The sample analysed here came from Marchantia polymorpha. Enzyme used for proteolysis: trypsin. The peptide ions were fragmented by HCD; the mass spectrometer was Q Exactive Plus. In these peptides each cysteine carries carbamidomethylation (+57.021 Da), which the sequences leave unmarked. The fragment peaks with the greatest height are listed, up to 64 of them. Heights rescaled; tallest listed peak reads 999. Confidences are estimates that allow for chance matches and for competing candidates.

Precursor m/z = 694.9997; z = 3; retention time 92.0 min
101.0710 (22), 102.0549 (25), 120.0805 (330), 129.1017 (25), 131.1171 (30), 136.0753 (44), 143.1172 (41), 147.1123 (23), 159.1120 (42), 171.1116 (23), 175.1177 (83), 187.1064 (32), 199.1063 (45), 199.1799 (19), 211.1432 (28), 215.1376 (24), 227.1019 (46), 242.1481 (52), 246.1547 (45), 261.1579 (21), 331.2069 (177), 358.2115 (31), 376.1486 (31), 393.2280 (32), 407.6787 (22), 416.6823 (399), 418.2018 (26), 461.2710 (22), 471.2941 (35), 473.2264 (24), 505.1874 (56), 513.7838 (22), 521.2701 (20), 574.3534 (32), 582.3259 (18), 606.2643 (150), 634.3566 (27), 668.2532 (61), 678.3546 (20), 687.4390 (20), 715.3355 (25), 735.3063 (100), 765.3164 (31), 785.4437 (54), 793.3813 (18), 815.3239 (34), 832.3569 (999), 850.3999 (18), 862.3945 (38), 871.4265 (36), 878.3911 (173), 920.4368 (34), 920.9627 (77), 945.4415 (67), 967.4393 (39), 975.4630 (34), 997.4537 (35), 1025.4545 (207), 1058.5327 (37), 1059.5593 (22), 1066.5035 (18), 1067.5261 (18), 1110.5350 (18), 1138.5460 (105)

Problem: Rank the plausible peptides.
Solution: YPYDEPLFLIPECDGVR
Posterior probability: 99%
Next best: none

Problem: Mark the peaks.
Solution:
- y7, 832.3569
- y7++, 416.6823
- Imm-F, 120.0805
- b8, 1025.4545
- y3, 331.2069
- b7, 878.3911
- y5, 606.2643
- b9, 1138.5460
- y6, 735.3063
- y1, 175.1177
- y8, 945.4415
- b5, 668.2532
- internal PYDE, 505.1874
- internal EP, 227.1019
- internal EP-CO, 199.1063
- Imm-Y, 136.0753
- y9, 1058.5327
- internal PLFL, 471.2941
- y7-NH3, 815.3239
- internal PYD, 376.1486
- internal PLF, 358.2115
- internal PL, 211.1432
- Imm-E, 102.0549
- y8++, 473.2264
- y7-H2O++, 407.6787
- internal LF, 261.1579
- a7, 850.3999

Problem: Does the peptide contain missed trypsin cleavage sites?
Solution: None.

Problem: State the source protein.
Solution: Protein VACUOLELESS1 (AXG93_3457s1150, A0A176VZF3), residues 421 to 437; number of other genes with the same peptide: 1.